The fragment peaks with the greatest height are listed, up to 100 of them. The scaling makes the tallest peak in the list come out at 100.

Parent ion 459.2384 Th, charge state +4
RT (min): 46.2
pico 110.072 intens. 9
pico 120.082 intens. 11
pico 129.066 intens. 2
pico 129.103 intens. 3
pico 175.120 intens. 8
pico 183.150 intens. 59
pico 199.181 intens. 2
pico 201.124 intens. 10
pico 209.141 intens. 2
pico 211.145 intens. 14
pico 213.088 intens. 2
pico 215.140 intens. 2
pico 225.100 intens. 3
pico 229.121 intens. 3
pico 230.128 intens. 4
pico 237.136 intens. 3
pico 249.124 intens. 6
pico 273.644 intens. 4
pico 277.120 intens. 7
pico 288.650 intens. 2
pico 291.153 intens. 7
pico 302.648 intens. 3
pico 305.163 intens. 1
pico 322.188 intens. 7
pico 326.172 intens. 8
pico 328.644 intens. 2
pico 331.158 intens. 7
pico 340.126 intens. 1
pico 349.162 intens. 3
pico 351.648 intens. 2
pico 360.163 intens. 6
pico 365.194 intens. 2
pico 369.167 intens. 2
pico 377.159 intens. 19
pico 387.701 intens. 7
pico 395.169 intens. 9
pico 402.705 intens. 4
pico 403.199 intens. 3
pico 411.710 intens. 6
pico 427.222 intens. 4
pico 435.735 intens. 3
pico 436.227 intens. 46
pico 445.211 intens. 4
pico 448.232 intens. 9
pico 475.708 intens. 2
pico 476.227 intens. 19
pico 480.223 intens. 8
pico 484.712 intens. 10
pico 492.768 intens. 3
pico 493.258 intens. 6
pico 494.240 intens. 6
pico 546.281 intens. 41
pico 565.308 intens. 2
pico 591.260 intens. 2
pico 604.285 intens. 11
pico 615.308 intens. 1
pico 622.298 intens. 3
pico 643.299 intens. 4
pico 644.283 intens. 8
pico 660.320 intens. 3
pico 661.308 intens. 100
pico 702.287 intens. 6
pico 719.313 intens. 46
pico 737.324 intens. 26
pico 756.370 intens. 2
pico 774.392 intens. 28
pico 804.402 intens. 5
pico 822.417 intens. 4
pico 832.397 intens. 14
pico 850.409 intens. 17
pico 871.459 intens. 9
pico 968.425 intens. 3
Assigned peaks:
- imm. H, 110.07
- imm. F, 120.08
- y1, 175.12
- internal IP-CO, 183.15
- internal DI-CO, 201.12
- internal HV-CO, 209.14
- internal IP, 211.15
- internal SH, 225.10
- internal DI, 229.12
- y3^2, 230.13
- internal HV, 237.14
- y4^2, 273.64
- y7^3, 291.15
- b5-H2O^2, 302.65
- y2-NH3, 305.16
- y2, 322.19
- internal PIN(deam), 326.17
- y5^2, 331.16
- internal N(deam)SH, 340.13
- b6-H2O^2, 360.16
- internal QHV, 365.19
- b6^2, 369.17
- b3-H2O, 377.16
- y6^2, 387.70
- b3, 395.17
- y7-H2O^2, 427.22
- y7^2, 436.23
- b4-H2O, 476.23
- internal HVQD, 480.22
- y8^2, 492.77
- internal QHVQ, 493.26
- b4, 494.24
- y4, 546.28
- b5-H2O, 604.29
- b5, 622.30
- y5-H2O, 643.30
- y5-NH3, 644.28
- y5, 661.31
- b6-H2O, 719.31
- b6, 737.32
- y6, 774.39
- a7, 822.42
- b7-H2O, 832.40
- b7, 850.41
Match: EQHVQDIIPIN(deam)SHFR [almost certain, 99%]
Formula: C81H124N24O25 | Mass error: +4.1 ppm | Bond coverage: 12 of 14 | Organism: Homo sapiens | Observed mass: 1832.924 Da

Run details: The sample originates from Homo sapiens. Digestion enzyme: trypsin. MS/MS fragmentation: HCD.